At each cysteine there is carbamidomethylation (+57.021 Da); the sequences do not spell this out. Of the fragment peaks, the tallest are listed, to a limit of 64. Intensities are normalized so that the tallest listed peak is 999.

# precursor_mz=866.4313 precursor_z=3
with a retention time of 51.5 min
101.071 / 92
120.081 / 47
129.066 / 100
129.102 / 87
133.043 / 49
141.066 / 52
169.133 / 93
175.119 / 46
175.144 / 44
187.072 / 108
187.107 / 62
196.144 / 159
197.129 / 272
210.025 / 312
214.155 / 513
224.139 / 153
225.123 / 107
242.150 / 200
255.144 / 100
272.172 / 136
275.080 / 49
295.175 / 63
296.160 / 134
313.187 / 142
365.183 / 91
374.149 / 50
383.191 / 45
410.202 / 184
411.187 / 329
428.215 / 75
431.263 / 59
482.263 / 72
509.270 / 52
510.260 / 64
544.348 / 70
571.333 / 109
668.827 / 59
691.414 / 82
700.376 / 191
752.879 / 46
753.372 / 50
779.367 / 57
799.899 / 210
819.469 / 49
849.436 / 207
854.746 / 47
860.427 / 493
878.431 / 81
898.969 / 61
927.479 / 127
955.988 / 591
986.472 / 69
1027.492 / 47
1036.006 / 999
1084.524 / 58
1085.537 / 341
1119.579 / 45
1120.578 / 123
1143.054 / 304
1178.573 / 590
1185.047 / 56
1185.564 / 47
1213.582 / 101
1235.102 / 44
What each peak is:
* 175.119 = y1+
* 272.172 = y2+
* 571.333 = y4+
* 700.376 = y5+
* 1213.582 = y10+
* 799.899 = y14++
* 849.436 = y15++
* 898.969 = y16++
* 927.479 = y17++
* 955.988 = y18++
* 1036.006 = y19++
* 1085.537 = y20++
* 1143.054 = y21++
* 1178.573 = y22++
* 1235.102 = y23++
* 242.150 = b2+
* 313.187 = b3+
* 428.215 = b4+
* 255.144 = y2-NH3+
* 1027.492 = y8-H2O+
* 224.139 = b2-H2O+
* 225.123 = b2-NH3+
* 295.175 = b3-H2O+
* 296.160 = b3-NH3+
* 410.202 = b4-H2O+
* 411.187 = b4-NH3+
* 509.270 = b5-H2O+
* 510.260 = b5-NH3+
* 101.071 = a1+
* 214.155 = a2+
* 860.427 = precursor-H2O+++
* 129.066 = GA internal
* 187.072 = AD internal
* 275.080 = CGG internal
* 374.149 = VCGG internal
* 133.043 = C(cam) immonium
Top candidate: QLADVCGGVVGATRPATEDEWIPR - 99%
Modifications: only the fixed ones | Molecular formula: C111H177N33O37S | Monoisotopic mass: 2596.2704 Da | Mass error: +0.6 ppm | Explained intensity: 75% | Residues the ladder does not order: G11-R14, P15-D19, W21-I22

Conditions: Cleavage enzyme: trypsin. Data were collected with HCD fragmentation on Q Exactive HF.